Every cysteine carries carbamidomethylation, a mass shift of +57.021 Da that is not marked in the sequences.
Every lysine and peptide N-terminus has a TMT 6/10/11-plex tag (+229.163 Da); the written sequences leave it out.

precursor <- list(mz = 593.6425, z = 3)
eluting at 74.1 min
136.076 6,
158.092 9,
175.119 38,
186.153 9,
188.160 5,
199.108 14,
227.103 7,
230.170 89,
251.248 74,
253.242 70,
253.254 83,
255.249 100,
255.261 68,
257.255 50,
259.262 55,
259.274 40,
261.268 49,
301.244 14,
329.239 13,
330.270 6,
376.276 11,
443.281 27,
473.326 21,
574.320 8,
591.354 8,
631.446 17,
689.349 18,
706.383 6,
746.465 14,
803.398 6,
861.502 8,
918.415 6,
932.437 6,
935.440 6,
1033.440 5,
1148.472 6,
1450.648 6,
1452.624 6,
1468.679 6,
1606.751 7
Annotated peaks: 158.092 = y1-NH3, 175.119 = y1, 230.170 = whole tag, 301.244 = a1, 329.239 = b1, 443.281 = b2, 574.320 = b3, 631.446 = y3, 689.349 = b4, 746.465 = y4, 803.398 = b5, 861.502 = y5, 918.415 = b6, 1033.440 = b7, 1148.472 = b8
Sequence: VNMDNDDDKVR, 99%
Intensity explained: 28% | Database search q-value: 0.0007 | Protein match: Ig-like domain-containing protein (MGAL_10B015536, A0A8B6GLX4)

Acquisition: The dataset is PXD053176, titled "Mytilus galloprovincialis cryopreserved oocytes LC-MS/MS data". Biological source: Mytilus galloprovincialis. Conditions of this sample: material: oocytes; multiplexed conditions: seawater control, DMSO 1.5 M, ethylene glycol 1.5 M, each cryoprotectant with flash freezing or monitored slow freezing; fraction: 1. The protein sample was treated with trypsin for digestion. Acquired on LTQ Orbitrap Elite.